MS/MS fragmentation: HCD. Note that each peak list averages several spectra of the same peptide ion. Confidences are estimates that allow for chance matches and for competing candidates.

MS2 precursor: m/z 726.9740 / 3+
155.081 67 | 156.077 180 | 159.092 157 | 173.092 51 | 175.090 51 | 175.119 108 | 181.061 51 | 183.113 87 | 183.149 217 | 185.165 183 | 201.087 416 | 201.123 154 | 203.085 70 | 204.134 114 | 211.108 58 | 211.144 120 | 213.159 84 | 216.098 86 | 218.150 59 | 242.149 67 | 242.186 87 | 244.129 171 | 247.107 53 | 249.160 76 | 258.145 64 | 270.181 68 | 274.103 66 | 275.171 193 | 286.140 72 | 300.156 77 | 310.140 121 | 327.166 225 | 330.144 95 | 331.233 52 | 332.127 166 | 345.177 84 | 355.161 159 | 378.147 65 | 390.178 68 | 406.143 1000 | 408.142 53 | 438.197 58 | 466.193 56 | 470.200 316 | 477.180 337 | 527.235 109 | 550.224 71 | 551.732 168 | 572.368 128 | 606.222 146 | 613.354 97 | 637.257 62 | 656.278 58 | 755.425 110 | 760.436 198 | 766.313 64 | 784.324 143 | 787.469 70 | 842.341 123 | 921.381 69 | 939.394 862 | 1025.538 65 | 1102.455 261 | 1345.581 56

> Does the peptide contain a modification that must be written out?
Yes, the peptide has cyclisation to pyroglutamate on Q1.

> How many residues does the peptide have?
It contains 19 residues.

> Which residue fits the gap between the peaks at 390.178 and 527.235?
Delta = 137.057; match: histidine (H) (residue mass 137.059).

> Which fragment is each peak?
y1 = 156.08, y3 = 390.18, y4 = 527.24, y5 = 656.28, y7 = 842.34, y8 = 939.39, y8^2+ = 470.20, y9 = 1102.46, y9^2+ = 551.73, y12 = 1345.58, b3 = 406.14, b4 = 477.18, b5 = 606.22, a2 = 247.11, a3 = 378.15, int(PG) = 155.08, int(AE-CO) = 173.09, int(MA-CO) = 175.09, int(AE) = 201.09, int(MA) = 203.09, int(SGV) = 244.13, int(ESG) = 274.10, int(AEV) = 300.16, int(MAE) = 332.13, int(PGEEH) = 550.22, int(PGEEHS) = 637.26

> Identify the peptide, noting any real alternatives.
Q[-17.0265]YMAEVESGVYPGEEHSFH (confidence 0.99)

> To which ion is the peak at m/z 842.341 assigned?
m/z: 842.341 | Ion: y7 | Description: the last 7 residues (GEEHSFH), charge 1+

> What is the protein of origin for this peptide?
3-methyl-2-oxobutanoate hydroxymethyltransferase (panB, P31057), residues 246 to 264.

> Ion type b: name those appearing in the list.
b3, b4 and b5.

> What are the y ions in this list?
y1, y3, y4, y5, y7, y8, y9 and y12.